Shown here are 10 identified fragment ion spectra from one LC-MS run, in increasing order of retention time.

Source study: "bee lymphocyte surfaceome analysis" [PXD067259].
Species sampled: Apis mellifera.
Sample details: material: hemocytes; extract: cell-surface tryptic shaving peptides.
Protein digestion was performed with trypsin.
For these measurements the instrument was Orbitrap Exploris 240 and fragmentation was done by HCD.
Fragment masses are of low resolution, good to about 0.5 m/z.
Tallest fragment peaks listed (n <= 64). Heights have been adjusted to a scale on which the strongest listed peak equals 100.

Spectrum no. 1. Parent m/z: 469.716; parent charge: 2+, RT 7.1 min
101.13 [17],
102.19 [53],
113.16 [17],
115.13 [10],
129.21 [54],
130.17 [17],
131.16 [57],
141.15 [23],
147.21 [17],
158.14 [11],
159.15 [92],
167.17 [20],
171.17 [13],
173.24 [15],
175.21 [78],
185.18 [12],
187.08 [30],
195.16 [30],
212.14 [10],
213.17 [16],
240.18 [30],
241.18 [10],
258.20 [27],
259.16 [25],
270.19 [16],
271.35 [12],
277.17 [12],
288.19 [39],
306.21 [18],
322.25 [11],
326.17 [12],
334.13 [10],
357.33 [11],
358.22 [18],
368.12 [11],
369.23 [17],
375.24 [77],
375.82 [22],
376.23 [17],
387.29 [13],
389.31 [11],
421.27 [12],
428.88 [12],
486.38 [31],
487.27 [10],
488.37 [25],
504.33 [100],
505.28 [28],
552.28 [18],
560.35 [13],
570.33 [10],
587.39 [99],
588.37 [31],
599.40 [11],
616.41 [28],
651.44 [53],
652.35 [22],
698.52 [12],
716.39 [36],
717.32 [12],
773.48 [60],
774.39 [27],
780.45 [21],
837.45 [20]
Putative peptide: TGEM[Oxidation]ESIR (prob. 0.99)
Formula: C36H63N11O16S
Explained intensity: 38%
Bonds covered: 6 of 7
Peak annotations: 131.16 [a2], 141.15 [b2-H2O], 158.14 [y1-NH3], 159.15 [b2], 175.21 [y1], 270.19 [b3-H2O], 288.19 [b3 or y2], 357.33 [y3-H2O], 375.24 [y3], 504.33 [y4], 505.28 [y4 isotope], 651.44 [y5], 652.35 [y5 isotope], 780.45 [y6], 837.45 [y7]

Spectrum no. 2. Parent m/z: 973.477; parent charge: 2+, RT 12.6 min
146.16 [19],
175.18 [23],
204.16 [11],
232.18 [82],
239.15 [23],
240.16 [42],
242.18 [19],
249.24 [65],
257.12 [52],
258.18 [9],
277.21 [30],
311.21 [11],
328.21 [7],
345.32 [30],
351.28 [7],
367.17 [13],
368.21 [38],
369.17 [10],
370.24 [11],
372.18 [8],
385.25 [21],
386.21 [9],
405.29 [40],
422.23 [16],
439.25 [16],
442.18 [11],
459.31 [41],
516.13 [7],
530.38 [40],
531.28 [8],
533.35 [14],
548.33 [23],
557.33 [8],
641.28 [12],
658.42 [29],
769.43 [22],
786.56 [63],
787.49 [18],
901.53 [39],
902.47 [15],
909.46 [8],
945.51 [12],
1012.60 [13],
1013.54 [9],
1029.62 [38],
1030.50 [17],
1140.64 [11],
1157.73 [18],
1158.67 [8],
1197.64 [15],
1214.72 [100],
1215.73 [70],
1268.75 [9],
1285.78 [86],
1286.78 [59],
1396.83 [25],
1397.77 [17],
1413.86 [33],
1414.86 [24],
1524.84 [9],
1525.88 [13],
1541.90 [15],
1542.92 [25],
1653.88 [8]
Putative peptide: YLQQQAGQQDQQANIGR (prob. 0.99)
Formula: C80H128N28O29
Explained intensity: 69%
Bonds covered: 15 of 16
Peak annotations: 175.18 [y1], 232.18 [y2], 249.24 [a2], 277.21 [b2], 328.21 [y3-NH3], 345.32 [y3], 405.29 [b3], 459.31 [y4], 516.13 [b4-NH3], 530.38 [y5], 531.28 [y5 isotope], 533.35 [b4], 658.42 [y6], 769.43 [y7-NH3], 786.56 [y7], 787.49 [y7 isotope], 901.53 [y8], 902.47 [y8 isotope], 1012.60 [y9-NH3], 1013.54 [y9-NH3 isotope], 1029.62 [y9], 1030.50 [y9 isotope], 1140.64 [y10-NH3], 1157.73 [y10], 1158.67 [y10 isotope], 1197.64 [y11-NH3], 1214.72 [y11], 1215.73 [y11 isotope], 1268.75 [y12-NH3], 1285.78 [y12], 1286.78 [y12 isotope], 1413.86 [y13], 1414.86 [y13 isotope], 1524.84 [y14-NH3], 1541.90 [y14]

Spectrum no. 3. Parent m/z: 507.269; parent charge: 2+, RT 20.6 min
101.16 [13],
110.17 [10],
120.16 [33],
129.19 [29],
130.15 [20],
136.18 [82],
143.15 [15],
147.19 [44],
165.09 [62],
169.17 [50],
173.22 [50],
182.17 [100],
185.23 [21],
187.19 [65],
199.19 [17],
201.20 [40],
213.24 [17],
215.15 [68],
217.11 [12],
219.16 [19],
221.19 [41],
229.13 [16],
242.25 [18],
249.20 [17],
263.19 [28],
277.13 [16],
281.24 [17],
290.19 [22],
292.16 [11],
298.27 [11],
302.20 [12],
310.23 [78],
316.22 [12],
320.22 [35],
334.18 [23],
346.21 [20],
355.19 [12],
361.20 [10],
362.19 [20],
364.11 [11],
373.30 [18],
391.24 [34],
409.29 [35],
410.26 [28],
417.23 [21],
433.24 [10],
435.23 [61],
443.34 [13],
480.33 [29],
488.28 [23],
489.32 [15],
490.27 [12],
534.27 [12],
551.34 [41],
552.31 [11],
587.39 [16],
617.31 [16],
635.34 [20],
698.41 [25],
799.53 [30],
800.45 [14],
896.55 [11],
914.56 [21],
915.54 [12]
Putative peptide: VDTFAAVYK (prob. 0.99)
Formula: C48H72N10O14
Explained intensity: 41%
Bonds covered: 8 of 8
Peak annotations: 120.16 [immonium F], 129.19 [y1-H2O], 136.18 [immonium Y], 147.19 [y1], 187.19 [a2], 215.15 [b2], 292.16 [y2-H2O], 298.27 [b3-H2O], 310.23 [y2], 316.22 [b3], 391.24 [y3-H2O], 409.29 [y3], 480.33 [y4], 534.27 [b5], 551.34 [y5], 552.31 [y5 isotope], 587.39 [b6-H2O], 698.41 [y6], 799.53 [y7], 800.45 [y7 isotope], 914.56 [y8], 915.54 [y8 isotope]

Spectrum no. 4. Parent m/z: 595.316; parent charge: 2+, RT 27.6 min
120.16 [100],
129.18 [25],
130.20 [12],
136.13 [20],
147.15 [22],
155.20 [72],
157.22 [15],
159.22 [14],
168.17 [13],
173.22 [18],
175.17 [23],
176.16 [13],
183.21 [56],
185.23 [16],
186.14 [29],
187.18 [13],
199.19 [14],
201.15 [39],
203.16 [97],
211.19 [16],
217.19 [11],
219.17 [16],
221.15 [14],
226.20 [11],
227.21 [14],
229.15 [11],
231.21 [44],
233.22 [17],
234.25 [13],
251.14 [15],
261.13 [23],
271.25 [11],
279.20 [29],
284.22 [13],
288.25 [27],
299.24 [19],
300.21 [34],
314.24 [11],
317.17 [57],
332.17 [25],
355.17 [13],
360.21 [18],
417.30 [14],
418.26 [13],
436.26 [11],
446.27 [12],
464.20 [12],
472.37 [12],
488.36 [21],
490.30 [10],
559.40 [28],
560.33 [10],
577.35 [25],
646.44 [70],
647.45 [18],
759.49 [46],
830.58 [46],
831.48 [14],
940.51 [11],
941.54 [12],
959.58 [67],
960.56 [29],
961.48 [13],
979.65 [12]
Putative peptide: VMEALSAAELR (prob. 0.99)
Formula: C50H88N14O17S
Explained intensity: 40%
Bonds covered: 9 of 10
Peak annotations: 157.22 [y1-H2O], 175.17 [y1], 203.16 [a2], 231.21 [b2], 271.25 [y2-NH3 or y5-H2O++], 288.25 [y2], 332.17 [a3], 360.21 [b3], 417.30 [y3], 488.36 [y4], 559.40 [y5], 560.33 [y5 isotope], 646.44 [y6], 647.45 [y6 isotope], 759.49 [y7], 830.58 [y8], 831.48 [y8 isotope], 941.54 [y9-H2O], 959.58 [y9], 960.56 [y9 isotope]

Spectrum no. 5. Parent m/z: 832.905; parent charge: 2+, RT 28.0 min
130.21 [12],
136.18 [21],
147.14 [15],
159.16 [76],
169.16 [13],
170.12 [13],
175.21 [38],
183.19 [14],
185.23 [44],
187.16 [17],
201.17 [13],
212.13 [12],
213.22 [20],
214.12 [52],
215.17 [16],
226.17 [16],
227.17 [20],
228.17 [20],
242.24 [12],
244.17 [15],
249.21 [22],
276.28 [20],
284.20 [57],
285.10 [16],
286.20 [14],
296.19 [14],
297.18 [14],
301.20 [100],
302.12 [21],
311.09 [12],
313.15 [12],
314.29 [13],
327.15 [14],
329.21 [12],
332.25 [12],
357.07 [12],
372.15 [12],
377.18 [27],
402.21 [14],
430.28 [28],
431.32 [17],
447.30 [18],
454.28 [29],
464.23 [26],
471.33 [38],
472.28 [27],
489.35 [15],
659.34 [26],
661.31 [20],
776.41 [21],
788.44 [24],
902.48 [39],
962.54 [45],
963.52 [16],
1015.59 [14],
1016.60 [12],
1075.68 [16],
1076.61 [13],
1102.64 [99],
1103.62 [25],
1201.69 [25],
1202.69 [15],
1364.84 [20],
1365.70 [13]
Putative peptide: WNYVSLNESTPAQR (prob. 0.99)
Formula: C73H109N21O24
Explained intensity: 41%
Bonds covered: 9 of 13
Peak annotations: 136.18 [immonium Y], 175.21 [y1], 284.20 [b2-NH3], 301.20 [b2], 447.30 [b3-NH3], 454.28 [y4-NH3], 464.23 [b3], 471.33 [y4], 659.34 [y6], 788.44 [y7], 902.48 [y8], 1015.59 [y9], 1102.64 [y10], 1103.62 [y10 isotope], 1201.69 [y11], 1202.69 [y11 isotope], 1364.84 [y12], 1365.70 [y12 isotope]

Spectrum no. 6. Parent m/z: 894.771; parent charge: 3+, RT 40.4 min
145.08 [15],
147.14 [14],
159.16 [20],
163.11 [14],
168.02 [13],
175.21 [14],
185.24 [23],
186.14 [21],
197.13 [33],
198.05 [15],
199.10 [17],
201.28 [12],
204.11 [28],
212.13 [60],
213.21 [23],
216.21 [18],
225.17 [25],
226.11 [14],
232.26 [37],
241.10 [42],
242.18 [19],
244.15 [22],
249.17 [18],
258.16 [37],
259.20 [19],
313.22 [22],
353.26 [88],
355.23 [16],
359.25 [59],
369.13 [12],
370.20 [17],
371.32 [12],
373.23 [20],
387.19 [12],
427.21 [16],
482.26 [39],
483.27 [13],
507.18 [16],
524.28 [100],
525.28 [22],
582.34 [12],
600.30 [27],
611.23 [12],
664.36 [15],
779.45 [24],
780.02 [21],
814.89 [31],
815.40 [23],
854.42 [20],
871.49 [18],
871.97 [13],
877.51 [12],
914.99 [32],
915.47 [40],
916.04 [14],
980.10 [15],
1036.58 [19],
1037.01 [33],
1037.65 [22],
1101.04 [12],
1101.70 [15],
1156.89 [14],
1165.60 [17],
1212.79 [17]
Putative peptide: [Gln->pyro-Glu]-QLQEENESLASQLAATTERPAAEGR (prob. 0.99)
Formula: C110H180N34O44
Explained intensity: 33%
Bonds covered: 11 of 24
Peak annotations: 175.21 [y1], 197.13 [a2], 225.17 [b2], 232.26 [y2], 353.26 [b3], 482.26 [b4], 483.27 [b4 isotope], 582.34 [y6-H2O], 600.30 [y6], 611.23 [b5], 779.45 [y15++], 814.89 [y16++], 854.42 [b7], 871.49 [y17++], 915.47 [y18++], 1037.01 [y20++], 1101.04 [y21++], 1165.60 [y22++]

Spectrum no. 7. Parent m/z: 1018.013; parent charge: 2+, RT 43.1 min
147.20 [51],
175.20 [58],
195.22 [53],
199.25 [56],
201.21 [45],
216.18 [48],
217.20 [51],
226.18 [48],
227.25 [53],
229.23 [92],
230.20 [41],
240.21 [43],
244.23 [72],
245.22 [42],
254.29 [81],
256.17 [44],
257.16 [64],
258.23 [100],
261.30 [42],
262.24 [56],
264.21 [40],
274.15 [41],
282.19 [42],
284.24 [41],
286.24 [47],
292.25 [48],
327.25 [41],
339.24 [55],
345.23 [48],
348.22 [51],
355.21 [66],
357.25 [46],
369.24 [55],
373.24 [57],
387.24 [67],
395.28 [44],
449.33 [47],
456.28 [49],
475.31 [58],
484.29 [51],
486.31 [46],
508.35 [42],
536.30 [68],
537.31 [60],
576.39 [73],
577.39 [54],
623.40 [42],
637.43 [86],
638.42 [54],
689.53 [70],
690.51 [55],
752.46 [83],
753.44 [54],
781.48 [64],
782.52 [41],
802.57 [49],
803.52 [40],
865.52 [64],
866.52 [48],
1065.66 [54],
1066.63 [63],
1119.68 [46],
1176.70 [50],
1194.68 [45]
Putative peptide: LDTGVENIQSIIDTSTSNK (prob. 0.99)
Formula: C84H143N23O35
Explained intensity: 24%
Bonds covered: 12 of 18
Peak annotations: 147.20 [y1], 201.21 [a2], 229.23 [b2], 261.30 [y2], 348.22 [y3], 369.24 [b4-H2O], 387.24 [b4], 449.33 [y4], 486.31 [b5], 536.30 [y5], 637.43 [y6], 752.46 [y7], 865.52 [y8], 1065.66 [y10]

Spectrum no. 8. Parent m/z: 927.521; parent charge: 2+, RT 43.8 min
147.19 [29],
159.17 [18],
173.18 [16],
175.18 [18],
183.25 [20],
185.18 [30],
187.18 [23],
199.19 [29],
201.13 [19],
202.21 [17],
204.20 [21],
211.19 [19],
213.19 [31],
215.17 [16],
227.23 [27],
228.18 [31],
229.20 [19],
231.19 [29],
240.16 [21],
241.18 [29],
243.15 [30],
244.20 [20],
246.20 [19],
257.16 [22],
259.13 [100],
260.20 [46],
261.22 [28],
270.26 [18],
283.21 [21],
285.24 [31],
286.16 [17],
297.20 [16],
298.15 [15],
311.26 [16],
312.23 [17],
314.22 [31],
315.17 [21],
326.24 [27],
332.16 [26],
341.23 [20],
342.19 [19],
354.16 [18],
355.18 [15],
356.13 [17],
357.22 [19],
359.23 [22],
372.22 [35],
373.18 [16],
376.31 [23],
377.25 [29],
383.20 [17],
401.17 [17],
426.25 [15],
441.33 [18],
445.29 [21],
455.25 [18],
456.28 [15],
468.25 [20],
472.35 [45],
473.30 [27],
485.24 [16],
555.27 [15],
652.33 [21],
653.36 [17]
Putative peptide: EEILNSLQNNQVLVIK (prob. 0.90)
Formula: C81H140N22O27
Explained intensity: 25%
Bonds covered: 6 of 15
Peak annotations: 147.19 [y1], 231.19 [a2], 241.18 [b2-H2O], 243.15 [y2-NH3], 259.13 [b2], 341.23 [y3-H2O], 354.16 [b3-H2O], 359.23 [y3], 372.22 [b3], 472.35 [y4], 485.24 [b4]

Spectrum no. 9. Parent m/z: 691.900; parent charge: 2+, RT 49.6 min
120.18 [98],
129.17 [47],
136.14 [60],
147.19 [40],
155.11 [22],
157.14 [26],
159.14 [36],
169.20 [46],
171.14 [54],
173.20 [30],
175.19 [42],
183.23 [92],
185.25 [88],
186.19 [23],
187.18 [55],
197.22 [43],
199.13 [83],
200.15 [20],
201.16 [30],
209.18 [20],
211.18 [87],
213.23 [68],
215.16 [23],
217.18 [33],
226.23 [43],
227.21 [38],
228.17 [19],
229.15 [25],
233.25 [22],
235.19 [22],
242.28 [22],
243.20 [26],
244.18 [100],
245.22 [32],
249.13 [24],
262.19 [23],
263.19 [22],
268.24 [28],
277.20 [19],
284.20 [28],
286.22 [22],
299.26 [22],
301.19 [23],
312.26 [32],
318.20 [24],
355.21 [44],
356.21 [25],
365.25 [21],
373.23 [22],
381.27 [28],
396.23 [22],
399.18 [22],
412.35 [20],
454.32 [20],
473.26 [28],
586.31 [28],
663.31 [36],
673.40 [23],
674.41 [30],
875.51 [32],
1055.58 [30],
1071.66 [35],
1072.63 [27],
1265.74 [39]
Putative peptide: LPTPVFELLEPK (prob. 0.99)
Formula: C67H107N13O18
Explained intensity: 31%
Bonds covered: 6 of 11
Peak annotations: 120.18 [immonium F], 129.17 [y1-H2O], 147.19 [y1], 183.23 [a2], 211.18 [b2], 226.23 [y2-H2O], 244.18 [y2], 284.20 [a3], 312.26 [b3], 373.23 [y3], 381.27 [a4], 875.51 [y7], 1071.66 [y9], 1072.63 [y9 isotope]

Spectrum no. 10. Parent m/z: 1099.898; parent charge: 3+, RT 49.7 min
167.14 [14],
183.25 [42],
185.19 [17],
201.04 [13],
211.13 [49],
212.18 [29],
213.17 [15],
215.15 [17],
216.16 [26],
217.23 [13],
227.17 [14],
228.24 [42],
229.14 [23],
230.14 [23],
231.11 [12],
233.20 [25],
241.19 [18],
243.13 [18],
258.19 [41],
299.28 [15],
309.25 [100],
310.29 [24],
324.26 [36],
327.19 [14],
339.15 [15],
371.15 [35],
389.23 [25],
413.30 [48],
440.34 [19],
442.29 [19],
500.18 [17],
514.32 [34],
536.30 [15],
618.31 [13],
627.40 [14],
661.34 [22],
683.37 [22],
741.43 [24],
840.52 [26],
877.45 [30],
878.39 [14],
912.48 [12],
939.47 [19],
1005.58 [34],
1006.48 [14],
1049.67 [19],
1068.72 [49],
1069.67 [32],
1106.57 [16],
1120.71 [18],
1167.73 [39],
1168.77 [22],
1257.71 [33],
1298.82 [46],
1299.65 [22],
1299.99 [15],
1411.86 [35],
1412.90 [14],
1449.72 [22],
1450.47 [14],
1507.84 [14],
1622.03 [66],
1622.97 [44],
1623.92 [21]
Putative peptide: LNPPNPPDSTAQTNTQPLLMVEVVNITHEK (prob. 0.90)
Formula: C143H233N39O48S
Explained intensity: 38%
Bonds covered: 12 of 29
Peak annotations: 228.24 [b2], 413.30 [y3], 514.32 [y4], 536.30 [b5], 627.40 [y5], 741.43 [y6], 840.52 [y7], 1005.58 [a10], 1068.72 [y9], 1069.67 [y9 isotope], 1106.57 [b21-H2O++], 1167.73 [y10], 1168.77 [y10 isotope], 1298.82 [y11], 1299.65 [y11 isotope], 1411.86 [y12], 1412.90 [y12 isotope], 1507.84 [y13-NH3], 1622.03 [y14], 1622.97 [y14 isotope]